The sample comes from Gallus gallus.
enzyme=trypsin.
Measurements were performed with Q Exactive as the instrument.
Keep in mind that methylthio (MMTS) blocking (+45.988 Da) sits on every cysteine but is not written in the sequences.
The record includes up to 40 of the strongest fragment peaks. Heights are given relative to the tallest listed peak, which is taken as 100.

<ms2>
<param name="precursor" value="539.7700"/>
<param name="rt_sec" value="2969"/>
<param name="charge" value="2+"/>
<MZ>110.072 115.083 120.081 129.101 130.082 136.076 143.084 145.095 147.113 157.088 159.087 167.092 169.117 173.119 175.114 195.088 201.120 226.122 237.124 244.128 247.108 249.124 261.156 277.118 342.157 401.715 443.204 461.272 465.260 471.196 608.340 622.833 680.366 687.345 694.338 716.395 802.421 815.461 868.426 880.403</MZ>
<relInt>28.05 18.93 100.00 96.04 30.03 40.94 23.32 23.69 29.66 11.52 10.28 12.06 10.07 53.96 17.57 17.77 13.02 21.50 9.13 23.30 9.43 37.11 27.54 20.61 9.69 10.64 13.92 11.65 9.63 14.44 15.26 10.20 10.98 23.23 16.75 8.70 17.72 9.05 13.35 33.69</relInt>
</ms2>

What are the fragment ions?
110.07 → H immonium
120.08 → F immonium
129.10 → y1-H2O
147.11 → y1
244.13 → y2-NH3
249.12 → a2
261.16 → y2
277.12 → b2
342.16 → int(GHF)
401.72 → y7^2
443.20 → a4
461.27 → y4
471.20 → b4
608.34 → y5
802.42 → y7

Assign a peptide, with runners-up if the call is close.
FEGHFSINK
Chance of being right: 0.99